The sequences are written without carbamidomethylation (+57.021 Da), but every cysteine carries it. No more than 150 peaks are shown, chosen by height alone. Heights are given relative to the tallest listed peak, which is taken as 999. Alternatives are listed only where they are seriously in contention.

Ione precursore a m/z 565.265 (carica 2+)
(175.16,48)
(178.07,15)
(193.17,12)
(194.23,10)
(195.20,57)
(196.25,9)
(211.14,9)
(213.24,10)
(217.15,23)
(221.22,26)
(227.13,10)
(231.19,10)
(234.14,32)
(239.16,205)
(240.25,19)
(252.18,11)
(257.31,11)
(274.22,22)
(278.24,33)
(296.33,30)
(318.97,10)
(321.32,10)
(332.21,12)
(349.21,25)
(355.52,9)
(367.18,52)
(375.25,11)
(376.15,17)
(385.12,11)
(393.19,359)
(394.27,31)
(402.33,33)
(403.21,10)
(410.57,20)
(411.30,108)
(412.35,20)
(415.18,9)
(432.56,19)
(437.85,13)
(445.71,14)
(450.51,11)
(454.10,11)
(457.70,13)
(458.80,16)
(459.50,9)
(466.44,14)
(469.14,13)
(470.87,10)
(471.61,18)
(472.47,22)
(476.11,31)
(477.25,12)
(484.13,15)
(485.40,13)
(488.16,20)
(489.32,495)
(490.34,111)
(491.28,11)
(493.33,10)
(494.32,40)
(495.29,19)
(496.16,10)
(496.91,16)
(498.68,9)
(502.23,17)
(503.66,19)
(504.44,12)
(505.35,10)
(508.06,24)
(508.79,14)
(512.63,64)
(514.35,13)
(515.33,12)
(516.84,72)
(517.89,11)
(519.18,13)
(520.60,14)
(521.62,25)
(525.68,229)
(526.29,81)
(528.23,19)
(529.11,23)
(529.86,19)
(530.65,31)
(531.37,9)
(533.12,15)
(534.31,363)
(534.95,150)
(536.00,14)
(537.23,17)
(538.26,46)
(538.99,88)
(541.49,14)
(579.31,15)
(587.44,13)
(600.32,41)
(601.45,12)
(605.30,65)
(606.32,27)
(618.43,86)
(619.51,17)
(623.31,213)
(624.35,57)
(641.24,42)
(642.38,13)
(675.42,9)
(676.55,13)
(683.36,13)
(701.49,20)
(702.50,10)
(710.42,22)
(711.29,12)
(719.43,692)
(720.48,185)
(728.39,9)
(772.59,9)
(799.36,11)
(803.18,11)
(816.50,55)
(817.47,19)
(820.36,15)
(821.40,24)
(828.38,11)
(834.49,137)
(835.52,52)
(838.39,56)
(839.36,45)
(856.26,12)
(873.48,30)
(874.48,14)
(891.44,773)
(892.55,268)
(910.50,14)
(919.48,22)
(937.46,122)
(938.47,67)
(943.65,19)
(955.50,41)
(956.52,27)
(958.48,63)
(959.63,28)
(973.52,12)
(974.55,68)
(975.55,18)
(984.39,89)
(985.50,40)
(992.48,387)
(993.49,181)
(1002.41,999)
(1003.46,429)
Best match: HTGDTESQVR (prob. 0.99)
Mods: none | Chemical formula: C44H72N16O19 | Share of listed intensity explained: 54% | Protein: Cartilage oligomeric matrix protein (COMP, P49747) | Residues: 656-665 | Protein's organism: Homo sapiens | Measured neutral mass: 1128.515 Da | Specificity: one end was not made by the enzyme
Assigned peaks:
175.16	y1
274.22	y2
402.33	y3
489.32	y4
618.43	y5
719.43	y6
834.49	y7
891.44	y8
992.48	y9
239.16	b2
411.30	b4
641.24	b6
955.50	b9
600.32	y5-H2O
701.49	y6-H2O
816.50	y7-H2O
873.48	y8-H2O
974.55	y9-H2O
221.22	b2-H2O
278.24	b3-H2O
393.19	b4-H2O
494.32	b5-H2O
623.31	b6-H2O
710.42	b7-H2O
838.39	b8-H2O
937.46	b9-H2O
394.27	b4-H2O isotope
403.21	y3 isotope
412.35	b4 isotope
490.34	y4 isotope
601.45	y5-H2O isotope
619.51	y5 isotope
624.35	b6-H2O isotope
642.38	b6 isotope
702.50	y6-H2O isotope
711.29	b7-H2O isotope
720.48	y6 isotope
817.47	y7-H2O isotope
835.52	y7 isotope
892.55	y8 isotope
956.52	b9 isotope
975.55	y9-H2O isotope
993.49	y9 isotope

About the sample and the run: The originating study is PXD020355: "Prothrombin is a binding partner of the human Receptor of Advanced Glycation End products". The sample under study is from Homo sapiens. Recorded for this sample: material: plasma; extract: pull-down eluate, SDS-PAGE gel band, trypsin and chymotrypsin in-gel digest; fraction: gel spot 36. Digestion protease: trypsin. Instrument used: LTQ Orbitrap. Fragmentation used: CID. MS2 resolution: low (0.5 m/z tolerance).